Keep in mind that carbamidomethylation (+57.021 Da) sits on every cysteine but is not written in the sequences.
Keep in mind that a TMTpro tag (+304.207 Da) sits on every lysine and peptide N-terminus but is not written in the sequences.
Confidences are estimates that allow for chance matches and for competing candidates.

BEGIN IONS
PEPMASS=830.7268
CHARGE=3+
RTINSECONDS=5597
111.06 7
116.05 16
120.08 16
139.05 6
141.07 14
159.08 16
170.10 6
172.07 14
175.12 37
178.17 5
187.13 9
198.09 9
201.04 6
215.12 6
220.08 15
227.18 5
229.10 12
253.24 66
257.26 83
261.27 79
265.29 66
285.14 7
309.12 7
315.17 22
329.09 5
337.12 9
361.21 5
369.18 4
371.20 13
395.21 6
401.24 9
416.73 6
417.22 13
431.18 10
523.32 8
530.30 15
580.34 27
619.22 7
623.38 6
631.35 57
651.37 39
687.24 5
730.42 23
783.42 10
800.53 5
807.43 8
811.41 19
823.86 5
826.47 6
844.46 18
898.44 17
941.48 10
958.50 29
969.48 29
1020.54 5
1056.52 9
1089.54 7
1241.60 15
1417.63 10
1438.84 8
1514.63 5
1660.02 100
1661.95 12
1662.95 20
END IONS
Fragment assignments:
| m/z | ion |
|---|---|
| 175.12 | y1+ +R |
| 417.22 | y4+ +GNA |
| 530.30 | y5+ +L |
| 631.35 | y6+ +T |
| 730.42 | y7+ +V |
| 844.46 | y8+ +N |
| 958.50 | y9+ +N |
| 1089.54 | y10+ +M |
| 523.32 | b2+ +AF |
| 580.34 | b3+ +G |
| 651.37 | b4+ +A |
| 811.41 | b5+ +C |
| 898.44 | b6+ +S |
| 969.48 | b7+ +A |
| 1056.52 | b8+ +S |
| 1241.60 | b10+ +QG |
| 941.48 | y9-NH3+ |
| 1417.63 | y13-NH3+ |
| 1514.63 | b12-H2O+ |
| 623.38 | a4+ |
| 120.08 | immonium F |
Ranking:
1. AFGACSASQGCMNNVTLGNAR (99%)
Mods: only the fixed ones
Formula: C94[13C]7H165N31[15N]2O34S3
Precursor mass error: +2.1 ppm
Cleavages seen: 16 of 20
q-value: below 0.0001

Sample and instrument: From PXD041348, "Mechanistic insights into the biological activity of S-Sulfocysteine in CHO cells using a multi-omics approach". In terms of species, the sample is from Cricetulus griseus. Conditions of this sample: run type: fraction series; strain: CHO-K1 GS; material: cells; extract: tryptic peptides, high pH reversed-phase fraction; fraction: fraction 4. The protease used was trypsin. The mass spectrometer was timsTOF Pro.